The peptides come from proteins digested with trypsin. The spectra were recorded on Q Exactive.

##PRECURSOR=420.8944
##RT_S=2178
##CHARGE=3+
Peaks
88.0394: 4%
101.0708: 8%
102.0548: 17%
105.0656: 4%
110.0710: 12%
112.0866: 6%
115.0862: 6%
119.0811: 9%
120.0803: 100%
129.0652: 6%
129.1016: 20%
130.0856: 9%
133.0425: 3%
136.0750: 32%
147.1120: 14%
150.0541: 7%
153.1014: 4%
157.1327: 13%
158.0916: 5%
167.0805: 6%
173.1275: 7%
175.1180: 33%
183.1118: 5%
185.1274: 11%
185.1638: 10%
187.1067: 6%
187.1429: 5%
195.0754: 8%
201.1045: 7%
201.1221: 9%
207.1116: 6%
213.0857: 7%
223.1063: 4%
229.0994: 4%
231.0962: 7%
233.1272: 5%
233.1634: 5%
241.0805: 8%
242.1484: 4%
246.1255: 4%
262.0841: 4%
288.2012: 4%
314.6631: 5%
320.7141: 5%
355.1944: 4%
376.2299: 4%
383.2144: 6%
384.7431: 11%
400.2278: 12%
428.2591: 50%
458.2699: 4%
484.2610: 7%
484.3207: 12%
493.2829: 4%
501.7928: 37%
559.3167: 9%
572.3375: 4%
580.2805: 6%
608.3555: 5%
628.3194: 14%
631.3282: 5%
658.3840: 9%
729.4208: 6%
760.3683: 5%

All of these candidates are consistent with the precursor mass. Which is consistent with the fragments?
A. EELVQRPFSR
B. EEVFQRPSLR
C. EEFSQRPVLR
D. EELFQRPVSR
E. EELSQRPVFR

Answer: C

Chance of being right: 99%
Ions assigned:
* 101.0708 = Q immonium
* 102.0548 = a1
* 112.0866 = R-NH3 immonium
* 120.0803 = F immonium
* 158.0916 = y1-NH3
* 175.1180 = y1
* 231.0962 = a2
* 241.0805 = b2-H2O
* 288.2012 = y2
* 320.7141 = y5++
* 376.2299 = y6-NH3++
* 384.7431 = y6++
* 428.2591 = y7++
* 484.3207 = y4
* 493.2829 = y8-NH3++
* 501.7928 = y8++